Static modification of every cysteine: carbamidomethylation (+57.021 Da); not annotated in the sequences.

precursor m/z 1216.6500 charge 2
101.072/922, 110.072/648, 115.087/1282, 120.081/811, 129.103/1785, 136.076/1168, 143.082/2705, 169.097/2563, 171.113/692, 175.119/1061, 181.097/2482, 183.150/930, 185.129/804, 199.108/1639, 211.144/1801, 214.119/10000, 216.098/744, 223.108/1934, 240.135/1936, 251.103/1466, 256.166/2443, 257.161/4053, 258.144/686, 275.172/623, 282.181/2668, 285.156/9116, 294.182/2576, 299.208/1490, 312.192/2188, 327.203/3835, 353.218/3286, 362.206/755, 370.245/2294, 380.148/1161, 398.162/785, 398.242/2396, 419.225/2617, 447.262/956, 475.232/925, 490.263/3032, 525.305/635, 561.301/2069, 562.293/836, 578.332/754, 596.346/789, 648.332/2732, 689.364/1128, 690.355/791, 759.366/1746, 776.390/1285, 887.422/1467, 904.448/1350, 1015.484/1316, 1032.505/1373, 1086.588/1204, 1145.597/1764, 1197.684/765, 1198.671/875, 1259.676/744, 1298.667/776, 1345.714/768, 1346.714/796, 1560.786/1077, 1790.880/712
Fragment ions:
275.172 → y2 +QK
362.206 → y3 +S
419.225 → y4 +G
490.263 → y5 +A
561.301 → y6 +A
648.332 → y7 +S
776.390 → y8 +Q
904.448 → y9 +Q
1032.505 → y10 +Q
1145.597 → y11 +L
1345.714 → y13 +SL
1560.786 → y15 +SQ
143.082 → b2 +AA
214.119 → b3 +A
285.156 → b4 +A
398.242 → b5 +L
596.346 → b7 +PT
129.103 → y1-H2O
257.161 → y2-H2O
258.144 → y2-NH3
759.366 → y8-NH3
887.422 → y9-NH3
1015.484 → y10-NH3
578.332 → b7-H2O
115.087 → a2
370.245 → a5
171.113 → internal-PT-CO
181.097 → internal-PT-H2O
183.150 → internal-LP-CO
185.129 → internal-AL
199.108 → internal-PT
211.144 → internal-LP
216.098 → internal-SQ
223.108 → internal-YS-CO
251.103 → internal-YS
256.166 → internal-AAL
282.181 → internal-ALP
294.182 → internal-LPT-H2O
312.192 → internal-LPT
327.203 → internal-AAAL
353.218 → internal-AALP
101.072 → immonium Q
136.076 → immonium Y
1346.714 → y13 13C
Call: AAAALPTLYSQSLLQQQSAAGSQK 0.90
Modifications: none | Matched intensity: 82% | Protein match: CUGBP Elav-like family member 2 (CELF2, O95319) | Position in protein: 394-417 | Taxon: Homo sapiens | Precursor neutral mass: 2431.285 Da | Residues whose order the peaks leave open: P6-T7, L8-Y9, S10-Q11, S12-L13, Q23-K24

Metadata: The analysed material came from Homo sapiens. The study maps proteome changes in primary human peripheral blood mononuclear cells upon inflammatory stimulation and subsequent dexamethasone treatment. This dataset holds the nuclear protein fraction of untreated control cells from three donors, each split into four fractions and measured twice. MS/MS fragmentation: HCD.